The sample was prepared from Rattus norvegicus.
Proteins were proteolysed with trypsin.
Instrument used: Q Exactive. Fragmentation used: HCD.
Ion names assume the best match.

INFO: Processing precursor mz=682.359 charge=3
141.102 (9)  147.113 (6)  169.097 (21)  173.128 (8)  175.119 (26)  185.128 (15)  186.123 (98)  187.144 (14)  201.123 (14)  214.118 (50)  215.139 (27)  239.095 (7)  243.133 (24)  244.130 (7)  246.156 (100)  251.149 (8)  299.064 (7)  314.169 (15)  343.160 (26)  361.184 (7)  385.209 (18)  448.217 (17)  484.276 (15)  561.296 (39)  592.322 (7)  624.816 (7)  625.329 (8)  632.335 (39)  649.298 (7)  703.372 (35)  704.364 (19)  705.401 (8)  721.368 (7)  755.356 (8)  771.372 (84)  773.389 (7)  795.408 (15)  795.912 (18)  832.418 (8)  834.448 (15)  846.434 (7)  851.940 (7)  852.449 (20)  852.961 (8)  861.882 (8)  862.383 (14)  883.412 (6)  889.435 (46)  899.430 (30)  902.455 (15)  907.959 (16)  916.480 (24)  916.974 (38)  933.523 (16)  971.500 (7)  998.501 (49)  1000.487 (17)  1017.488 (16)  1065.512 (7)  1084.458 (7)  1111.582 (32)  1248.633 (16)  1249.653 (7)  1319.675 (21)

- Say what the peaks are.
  {"246.156": "y(2)", "186.123": "a(2)", "771.372": "y(7)", "214.118": "b(2)", "998.501": "y(9)", "916.974": "y(17)^2 13C", "1111.582": "y(10)", "899.430": "y(8)", "215.139": "internal EL-28", "343.160": "b(3)", "175.119": "y(1)", "243.133": "internal EL", "916.480": "y(17)^2", "1319.675": "y(12)", "795.912": "y(15)^2 13C", "1248.633": "y(11)", "907.959": "y(17)-17^2", "795.408": "y(15)^2", "251.149": "internal HL", "624.816": "y(11)^2", "361.184": "y(3)", "851.940": "y(16)^2"}

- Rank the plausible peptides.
  1. NVELNGVAHLVQPNQADAR, 99%